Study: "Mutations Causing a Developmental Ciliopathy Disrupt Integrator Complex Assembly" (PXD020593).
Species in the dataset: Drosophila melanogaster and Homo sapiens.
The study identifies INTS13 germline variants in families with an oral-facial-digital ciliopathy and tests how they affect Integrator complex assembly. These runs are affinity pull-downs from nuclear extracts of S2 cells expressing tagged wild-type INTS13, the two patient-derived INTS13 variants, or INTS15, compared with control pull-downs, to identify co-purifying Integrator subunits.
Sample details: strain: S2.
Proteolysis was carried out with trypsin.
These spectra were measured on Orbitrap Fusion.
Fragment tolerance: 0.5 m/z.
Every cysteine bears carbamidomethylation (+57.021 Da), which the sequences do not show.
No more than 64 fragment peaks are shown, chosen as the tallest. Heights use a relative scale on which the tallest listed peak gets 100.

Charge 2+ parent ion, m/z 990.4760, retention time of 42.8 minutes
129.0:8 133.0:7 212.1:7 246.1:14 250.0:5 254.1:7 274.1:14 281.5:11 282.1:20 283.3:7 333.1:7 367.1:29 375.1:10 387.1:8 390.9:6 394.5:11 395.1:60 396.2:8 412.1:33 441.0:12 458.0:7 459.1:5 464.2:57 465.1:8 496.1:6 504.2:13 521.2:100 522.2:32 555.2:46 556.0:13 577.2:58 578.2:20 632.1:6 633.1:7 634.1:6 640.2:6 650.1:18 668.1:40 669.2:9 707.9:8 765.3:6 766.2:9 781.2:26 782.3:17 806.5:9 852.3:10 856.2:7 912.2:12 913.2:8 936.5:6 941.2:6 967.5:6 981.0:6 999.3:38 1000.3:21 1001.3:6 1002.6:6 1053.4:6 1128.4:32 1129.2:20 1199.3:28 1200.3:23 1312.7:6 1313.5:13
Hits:
  (pyro)-QAVLCILAESFDEPNYK, probability 0.99
PTMs: cyclisation to pyroglutamate on the N-terminus; Chemical formula: C89H134N20O29S; Intensity explained: 61%; Bond coverage: 10 of 16; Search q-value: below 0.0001; Protein: Small ribosomal subunit protein eS12 (RpS12, P80455); Species: Drosophila melanogaster; Neutral mass: 1978.937 Da
Fragment annotation:
ion	m/z
y1-H2O	129.0
a3	254.1
b3	282.1
a4	367.1
b4	395.1
b4 isotope	396.2
y4-NH3	504.2
y4	521.2
y4 isotope	522.2
b5	555.2
y5-NH3	633.1
a6	640.2
y5 or b6-H2O	650.1
b6	668.1
b6 isotope	669.2
y6	765.3
b7	781.2
b7 isotope	782.3
b8	852.3
y7	912.2
y7 isotope	913.2
y8	999.3
y8 isotope	1000.3
y9	1128.4
y9 isotope	1129.2
y10	1199.3
y10 isotope	1200.3
b12-NH3	1313.5